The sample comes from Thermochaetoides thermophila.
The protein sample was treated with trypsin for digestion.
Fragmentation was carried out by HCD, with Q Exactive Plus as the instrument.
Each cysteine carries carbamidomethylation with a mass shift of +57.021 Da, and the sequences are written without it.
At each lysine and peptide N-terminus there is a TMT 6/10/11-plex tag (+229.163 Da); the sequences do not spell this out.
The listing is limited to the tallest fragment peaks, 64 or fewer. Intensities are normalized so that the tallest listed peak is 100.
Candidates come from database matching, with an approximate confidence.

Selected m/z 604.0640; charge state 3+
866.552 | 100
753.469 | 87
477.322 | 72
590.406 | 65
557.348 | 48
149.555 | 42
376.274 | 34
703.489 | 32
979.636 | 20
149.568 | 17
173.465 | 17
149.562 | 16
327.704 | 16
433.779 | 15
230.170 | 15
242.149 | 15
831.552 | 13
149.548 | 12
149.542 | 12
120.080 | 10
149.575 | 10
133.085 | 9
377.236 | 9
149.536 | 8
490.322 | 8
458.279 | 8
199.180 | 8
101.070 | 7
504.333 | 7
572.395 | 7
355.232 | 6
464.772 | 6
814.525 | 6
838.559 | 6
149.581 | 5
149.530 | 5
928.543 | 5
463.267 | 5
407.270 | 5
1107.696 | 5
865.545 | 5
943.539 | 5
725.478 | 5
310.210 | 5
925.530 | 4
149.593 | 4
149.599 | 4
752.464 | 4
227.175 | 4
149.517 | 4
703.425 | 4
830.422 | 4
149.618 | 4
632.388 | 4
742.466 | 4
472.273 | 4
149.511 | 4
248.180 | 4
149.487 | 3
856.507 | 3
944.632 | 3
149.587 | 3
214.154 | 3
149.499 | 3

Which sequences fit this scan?
EVVPVLLQLLTK
How sure: 0.99
Next best: none close

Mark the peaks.
y1 (376.274), y2 (477.322), y3 (590.406), y4 (703.489), y5 (831.552), y6 (944.632), b2 (458.279), b3 (557.348), b5 (753.469), b6 (866.552), b7 (979.636), b8 (1107.696), y3-H2O (572.395), y5-NH3 (814.525), y5-H2O(2+) (407.270), a5 (725.478), a6 (838.559), internal LL-CO (199.180), internal LQ-CO (214.154), internal LL (227.175), internal LQ (242.149), internal PVL (310.210), internal LLQ (355.232), immonium Q (101.070), tag ion (230.170)

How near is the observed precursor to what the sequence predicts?
The error is -2.4 ppm, given a calculated m/z of 604.0654.